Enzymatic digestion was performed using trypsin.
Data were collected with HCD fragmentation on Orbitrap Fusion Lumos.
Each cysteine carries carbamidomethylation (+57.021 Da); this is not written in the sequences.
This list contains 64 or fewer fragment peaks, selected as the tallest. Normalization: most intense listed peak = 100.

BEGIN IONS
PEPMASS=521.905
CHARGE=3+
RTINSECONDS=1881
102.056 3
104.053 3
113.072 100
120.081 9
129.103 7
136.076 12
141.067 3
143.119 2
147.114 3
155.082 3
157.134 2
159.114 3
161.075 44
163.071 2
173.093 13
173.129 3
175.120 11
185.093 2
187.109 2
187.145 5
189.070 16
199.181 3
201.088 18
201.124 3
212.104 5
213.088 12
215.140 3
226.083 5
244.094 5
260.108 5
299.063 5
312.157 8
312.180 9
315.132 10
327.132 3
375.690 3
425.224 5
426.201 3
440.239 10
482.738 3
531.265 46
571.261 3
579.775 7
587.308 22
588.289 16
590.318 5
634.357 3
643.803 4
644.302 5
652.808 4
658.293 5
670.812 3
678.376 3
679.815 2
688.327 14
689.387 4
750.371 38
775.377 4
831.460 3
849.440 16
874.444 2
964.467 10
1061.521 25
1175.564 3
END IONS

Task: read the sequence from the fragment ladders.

Precursor m/z = 521.905, charge = 3+, neutral mass = 1562.693 Da.

For the y series, read from the C-terminus and start from water plus a proton (19.018):
y1 175.120: +156.102 = R
y2 312.180: +137.060 = H
y3 440.239: +128.059 = Q
y4 587.308: +147.069 = F
y5 750.371: +163.063 = Y
y6 849.440: +99.069 = V
y7 964.467: +115.027 = D
y8 1061.521: +97.054 = P
y9 1175.564: +114.043 = N
Step from the final y ion to the whole peptide (MH+): 388.14 = unidentified residues

b ladder as read from the N-terminus, with a proton (1.007) as the base:
b2 189.070: +188.063 = a gap that could be G + M, or S + T
b3 260.108: +71.038 = A

b 260.108 plus y 1175.564 differs from the neutral mass plus two protons by 129.04 = E

So far the sequence reads (188.063 Da)AENPDVYFQHR, with masses in place of the unread parts.

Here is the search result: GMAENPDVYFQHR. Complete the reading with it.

- GM: calculated 188.062, observed 188.063
The whole peptide comes to 1562.694 Da, against 1562.693 measured.

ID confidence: almost certain, 99%
Fragment matches: 102.06 E immonium, 104.05 M immonium, 120.08 F immonium, 136.08 Y immonium, 161.08 a2, 173.09 internal AE-CO, 175.12 y1, 185.09 internal PD-CO, 189.07 b2, 201.09 internal AE, 212.10 internal NP, 213.09 internal PD, 226.08 internal EN-H2O, 244.09 internal EN, 260.11 b3, 312.16 internal PDV, 312.18 y2, 315.13 internal AEN, 327.13 internal NPD, 375.69 y5++, 425.22 y6++, 426.20 internal NPDV, 440.24 y3, 482.74 y7++, 531.27 y8++, 579.78 y9-NH3++, 587.31 y4, 588.29 y9++, 643.80 y10-H2O++, 644.30 y10-H2O++ isotope, 652.81 y10++, 679.82 y11-NH3++, 688.33 y11++, 750.37 y5, 849.44 y6, 964.47 y7, 1061.52 y8, 1175.56 y9